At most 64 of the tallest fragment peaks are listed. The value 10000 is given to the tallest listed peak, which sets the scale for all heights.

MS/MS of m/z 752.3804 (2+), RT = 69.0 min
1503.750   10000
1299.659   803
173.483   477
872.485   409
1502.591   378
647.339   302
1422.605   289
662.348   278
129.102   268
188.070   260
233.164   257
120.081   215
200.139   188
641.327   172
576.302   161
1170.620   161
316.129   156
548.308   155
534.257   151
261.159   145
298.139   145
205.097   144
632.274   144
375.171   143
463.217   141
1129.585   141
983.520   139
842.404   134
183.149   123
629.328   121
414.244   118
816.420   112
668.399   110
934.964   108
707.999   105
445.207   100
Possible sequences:
#1 NLM[+15.9949]EQPIKVTEW (confidence 0.99)
PTMs: oxidation on M3
Molecular formula: C67H106N16O21S
Mass error: +1.5 ppm
Backbone bonds with an ion: 6 of 11
Protein match: Junction plakoglobin (JUP, P14923)
Protein's organism: Homo sapiens
Precursor neutral mass: 1502.746 Da
What each peak is: {"parent+": 1503.750, "b11+": 1299.659, "y7+": 872.485, "y5+": 662.348, "a2+": 200.139, "b11-H2O++": 641.327, "b10+": 1170.620, "y2-H2O+": 316.129, "y4+": 534.257, "y1+": 205.097, "b5+": 632.274, "b3+": 375.171, "y9+": 1129.585, "y8-NH3+": 983.520, "b7+": 842.404}

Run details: Sample from Homo sapiens. Sample conditions: run type: fraction series; strain: SK-N-MC expressing HLA-A*02:01; material: cells; health: Ewing sarcoma; treatment: untreated; extract: HLA class I peptides (bb7.2 immunoprecipitation); fraction: 8. A protease was not used on the sample before the peptides were measured. Source instrument: Orbitrap Fusion.